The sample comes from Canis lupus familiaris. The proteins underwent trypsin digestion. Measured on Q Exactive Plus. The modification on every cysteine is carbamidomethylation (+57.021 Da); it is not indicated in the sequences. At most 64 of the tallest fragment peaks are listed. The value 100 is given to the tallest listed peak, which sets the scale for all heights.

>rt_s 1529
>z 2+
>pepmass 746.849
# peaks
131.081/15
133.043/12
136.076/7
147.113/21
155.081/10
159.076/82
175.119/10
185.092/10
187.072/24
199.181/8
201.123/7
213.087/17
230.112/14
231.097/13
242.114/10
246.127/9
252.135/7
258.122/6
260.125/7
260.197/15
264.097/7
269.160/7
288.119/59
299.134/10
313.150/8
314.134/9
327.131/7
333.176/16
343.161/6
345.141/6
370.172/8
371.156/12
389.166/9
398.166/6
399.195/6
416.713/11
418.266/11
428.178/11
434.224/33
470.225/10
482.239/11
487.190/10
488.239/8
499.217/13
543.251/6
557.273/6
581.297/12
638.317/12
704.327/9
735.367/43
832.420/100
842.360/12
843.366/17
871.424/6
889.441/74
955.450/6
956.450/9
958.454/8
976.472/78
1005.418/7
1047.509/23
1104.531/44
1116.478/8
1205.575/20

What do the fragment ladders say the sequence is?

Since the precursor at m/z 746.849 has charge 2+, its neutral mass is 1491.683 Da.

y ladder (C-terminus first), start = water + proton (19.018):
y1 147.113: +128.095 = K
y 333.176: +186.063 = a gap, perhaps W, or A + D, or E + G
y 434.224: +101.048 = T
y 581.297: +147.073 = F
y 638.317: +57.020 = G
y 735.367: +97.050 = P
y 832.420: +97.053 = P
y 889.441: +57.021 = G
y 976.472: +87.031 = S
y 1047.509: +71.037 = A
y 1104.531: +57.022 = G
y 1205.575: +101.044 = T
Step from the last y ion to MH+: 287.12 = a gap, perhaps T + W

b series (read from the N-terminus; start 1.007, a proton):
b2 159.076: +158.069 = a gap, perhaps A + S, or G + T
b3 288.119: +129.043 = E
b4 389.166: +101.047 = T

Partial sequence: [158.069]ETGASGPPGFT[186.063]K.

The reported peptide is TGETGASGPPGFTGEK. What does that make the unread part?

158.069 = TG (calculated 158.069)
186.063 = GE (calculated 186.064)
Total: 1491.684 Da calculated, 1491.683 Da from the precursor.

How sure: almost certain, 99%
Identified fragments:
131.081 a2
147.113 y1
155.081 int GP
159.076 b2
187.072 int GE
213.087 int ET-H2O
230.112 int TGA
231.097 int ET
242.114 int SGP
252.135 int GPP
260.125 a3
288.119 b3
313.150 int ASGP
333.176 y3
345.141 int GETG
371.156 b4-H2O
389.166 b4
416.713 y8^2
428.178 b5-H2O
434.224 y4
499.217 b6-H2O
557.273 int PPGFTG
581.297 y5
638.317 y6
735.367 y7
832.420 y8
871.424 y9-H2O
889.441 y9
958.454 y10-H2O
976.472 y10
1047.509 y11
1104.531 y12
1205.575 y13